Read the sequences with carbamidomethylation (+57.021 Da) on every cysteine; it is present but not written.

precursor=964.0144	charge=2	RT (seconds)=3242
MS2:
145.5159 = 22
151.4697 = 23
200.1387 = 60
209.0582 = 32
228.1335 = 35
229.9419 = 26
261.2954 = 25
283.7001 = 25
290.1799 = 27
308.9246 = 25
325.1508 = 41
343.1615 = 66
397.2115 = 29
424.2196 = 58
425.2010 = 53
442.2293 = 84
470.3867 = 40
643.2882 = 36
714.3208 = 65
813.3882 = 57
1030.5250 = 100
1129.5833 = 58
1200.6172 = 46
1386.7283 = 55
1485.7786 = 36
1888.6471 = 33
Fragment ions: y10 1030.5250, y11 1129.5833, y12 1200.6172, y14 1386.7283, y15 1485.7786, b2 228.1335, b3 343.1615, b4 442.2293, b3-H2O 325.1508, b4-H2O 424.2196, b4-NH3 425.2010, a2 200.1387
Rank 1: QVDVVSVAVPTSGHYAVAK (90%)
Mods: none
Elemental formula: C86H139N23O27
Calculated monoisotopic mass: 1926.0211 Da
Bond coverage: 7 of 18
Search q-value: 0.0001
Protein match: Putative Oxidoreductase, Gfo/Idh/MocA family (NITMOv2_3534, A0A0K2GG66)
Measured neutral mass: 1926.014 Da

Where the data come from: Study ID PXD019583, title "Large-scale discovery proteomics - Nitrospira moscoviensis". Species of origin: Nitrospira moscoviensis. Enzyme used for proteolysis: trypsin. For these measurements the instrument was Q Exactive.